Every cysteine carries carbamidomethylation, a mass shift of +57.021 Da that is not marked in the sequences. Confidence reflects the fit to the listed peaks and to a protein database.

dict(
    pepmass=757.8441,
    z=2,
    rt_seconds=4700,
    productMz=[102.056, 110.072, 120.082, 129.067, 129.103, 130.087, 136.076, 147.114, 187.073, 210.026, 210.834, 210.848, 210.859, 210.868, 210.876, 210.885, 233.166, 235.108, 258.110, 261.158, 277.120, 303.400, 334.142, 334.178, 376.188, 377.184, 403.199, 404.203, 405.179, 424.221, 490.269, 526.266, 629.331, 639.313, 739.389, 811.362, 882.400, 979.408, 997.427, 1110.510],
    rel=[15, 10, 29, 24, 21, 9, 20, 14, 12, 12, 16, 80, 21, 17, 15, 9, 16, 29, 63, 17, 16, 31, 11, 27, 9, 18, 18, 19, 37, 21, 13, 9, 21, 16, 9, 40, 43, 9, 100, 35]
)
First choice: AGEFIDAGDNTYGGK
Conf.: 99%
Other candidates: n/a
Modified residues: none
Precursor error: +3.4 ppm
Backbone bonds with an ion: 10 of 14
Explained peaks:
y_1 147.114
y_3 261.158
y_4 424.221
y_6 639.313
y_8 811.362
y_9 882.400
y_10 997.427
y_11 1110.510
b_2 129.067
b_3 258.110
b_4 405.179
y_1-18 129.103
y_1-17 130.087
y_10-18 979.408
a_4 377.184
internal-GE 187.073
internal-EF 277.120
internal-GEF 334.142
internal-FID 376.188
imm. E 102.056
imm. F 120.082
imm. Y 136.076

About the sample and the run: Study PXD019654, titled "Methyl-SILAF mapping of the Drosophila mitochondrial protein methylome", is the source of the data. Sample origin: Drosophila melanogaster. enzyme=trypsin. MS/MS fragmentation: HCD.